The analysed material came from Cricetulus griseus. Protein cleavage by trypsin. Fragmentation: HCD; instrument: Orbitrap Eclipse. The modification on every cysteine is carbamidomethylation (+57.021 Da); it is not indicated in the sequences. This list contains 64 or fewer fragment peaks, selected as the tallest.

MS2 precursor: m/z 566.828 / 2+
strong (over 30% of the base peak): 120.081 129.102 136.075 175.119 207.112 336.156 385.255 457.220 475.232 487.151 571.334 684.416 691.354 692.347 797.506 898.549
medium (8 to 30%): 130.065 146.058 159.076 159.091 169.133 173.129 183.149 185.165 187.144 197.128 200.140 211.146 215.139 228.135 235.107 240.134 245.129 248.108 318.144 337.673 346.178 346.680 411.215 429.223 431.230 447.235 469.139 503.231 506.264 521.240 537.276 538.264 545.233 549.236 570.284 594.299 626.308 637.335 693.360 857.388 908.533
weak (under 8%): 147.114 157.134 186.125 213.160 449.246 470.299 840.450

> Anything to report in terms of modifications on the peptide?
The answer is no.

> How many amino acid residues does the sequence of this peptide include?
The peptide is 9 residues long.

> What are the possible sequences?
AYTLLWPLR
Confidence: firm

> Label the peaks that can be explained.
* 136.075 = immonium Y
* 159.091 = immonium W
* 175.119 = y1
* 183.149 = internal-PL-CO
* 187.144 = internal-TL-CO
* 197.128 = internal-TL-H2O
* 207.112 = a2
* 211.146 = internal-PL
* 215.139 = internal-TL
* 235.107 = b2
* 318.144 = b3-H2O
* 336.156 = b3
* 385.255 = y3
* 431.230 = b4-H2O
* 571.334 = y4
* 684.416 = y5
* 797.506 = y6
* 898.549 = y7

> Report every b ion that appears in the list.
b2 and b3.

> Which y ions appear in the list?
y1, y3, y4, y5, y6 and y7.